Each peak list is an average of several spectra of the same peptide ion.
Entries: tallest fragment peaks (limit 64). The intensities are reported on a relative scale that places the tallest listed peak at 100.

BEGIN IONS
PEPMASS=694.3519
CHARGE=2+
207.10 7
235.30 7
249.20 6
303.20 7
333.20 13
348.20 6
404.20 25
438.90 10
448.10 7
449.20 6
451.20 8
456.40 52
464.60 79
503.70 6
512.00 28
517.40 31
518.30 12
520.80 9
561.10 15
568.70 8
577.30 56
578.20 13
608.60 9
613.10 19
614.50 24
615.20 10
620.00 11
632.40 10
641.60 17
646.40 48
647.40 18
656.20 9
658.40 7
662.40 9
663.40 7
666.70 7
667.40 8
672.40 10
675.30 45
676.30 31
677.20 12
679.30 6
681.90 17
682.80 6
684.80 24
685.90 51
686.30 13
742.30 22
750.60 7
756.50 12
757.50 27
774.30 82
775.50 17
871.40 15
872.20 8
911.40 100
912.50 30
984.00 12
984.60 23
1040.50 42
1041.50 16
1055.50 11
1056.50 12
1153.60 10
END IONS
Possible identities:
- YAIEHQEIASAR: near certain
Modified residues: none
Monoisotopic mass: 1386.6892 Da
Matched intensity: 53%
Species: Schizosaccharomyces pombe
Residues whose order the peaks leave open: S10-R12
Fragment matches: y8 at 911.40 | y7 at 774.30 | y10 2+ at 577.30 | y8 2+ at 456.40 | y6 at 646.40 | y9 at 1040.50 | y5 at 517.40 | y8 iso1 at 912.50 | y4 at 404.20 | b5 at 614.50 | b8 at 984.60 | b6 at 742.30 | y11 2+ at 613.10 | y6 iso1 at 647.40 | y9 iso1 at 1041.50 | b7 at 871.40 | y3 at 333.20 | y5 iso1 at 518.30 | b9 at 1055.50 | y10 at 1153.60 | y9 2+ at 520.80 | a2 at 207.10 | b2 at 235.30 | b3 at 348.20

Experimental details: Sample source (organism): Schizosaccharomyces pombe. Dissociation method: CID. The fragment scans are low resolution (about ±0.5 m/z).